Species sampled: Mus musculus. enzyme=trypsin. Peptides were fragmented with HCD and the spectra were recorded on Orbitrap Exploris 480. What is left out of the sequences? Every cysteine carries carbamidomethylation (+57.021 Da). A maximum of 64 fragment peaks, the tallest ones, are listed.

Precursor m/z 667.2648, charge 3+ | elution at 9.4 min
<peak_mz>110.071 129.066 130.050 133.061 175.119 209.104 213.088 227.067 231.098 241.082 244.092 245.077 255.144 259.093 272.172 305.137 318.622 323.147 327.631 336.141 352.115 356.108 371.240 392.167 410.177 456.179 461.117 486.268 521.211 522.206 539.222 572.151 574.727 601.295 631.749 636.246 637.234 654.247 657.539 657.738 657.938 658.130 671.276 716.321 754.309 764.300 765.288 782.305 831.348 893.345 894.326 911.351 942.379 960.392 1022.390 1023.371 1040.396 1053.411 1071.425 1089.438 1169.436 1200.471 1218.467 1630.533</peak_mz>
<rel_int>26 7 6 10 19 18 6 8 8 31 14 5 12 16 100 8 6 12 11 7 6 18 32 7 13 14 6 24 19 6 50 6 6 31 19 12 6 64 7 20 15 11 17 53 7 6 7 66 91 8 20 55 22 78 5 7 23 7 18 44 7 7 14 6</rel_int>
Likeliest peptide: HANSEDQEEEDDDDVPR [99%]
Theoretical neutral mass: 1998.7675 Da
Precursor mass error: +2.5 ppm
Matched intensity: 85%
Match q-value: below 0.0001
From protein: Actin cross-linking family 7 (Macf1, A0A571BF93)
Annotated peaks:
* 110.071 = imm(H)
* 175.119 = y1+
* 209.104 = b2+
* 227.067 = internal-ED-H2O
* 231.098 = internal-EE-CO
* 241.082 = internal-EE-H2O
* 244.092 = internal-DQ
* 245.077 = internal-ED
* 255.144 = y2-NH3+
* 259.093 = internal-EE
* 272.172 = y2+
* 305.137 = b3-H2O+
* 318.622 = b6-H2O++
* 323.147 = b3+
* 327.631 = b6++
* 371.240 = y3+
* 392.167 = b4-H2O+
* 410.177 = b4+
* 456.179 = b8++
* 461.117 = internal-DDDD
* 486.268 = y4+
* 521.211 = b5-H2O+
* 539.222 = b5+
* 601.295 = y5+
* 654.247 = b6+
* 716.321 = y6+
* 754.309 = a7+
* 764.300 = b7-H2O+
* 765.288 = b7-NH3+
* 782.305 = b7+
* 831.348 = y7+
* 893.345 = b8-H2O+
* 894.326 = b8-NH3+
* 911.351 = b8+
* 942.379 = y8-H2O+
* 960.392 = y8+
* 1022.390 = b9-H2O+
* 1023.371 = b9-NH3+
* 1040.396 = b9+
* 1071.425 = y9-H2O+
* 1089.438 = y9+
* 1169.436 = b10+
* 1200.471 = y10-H2O+
* 1218.467 = y10+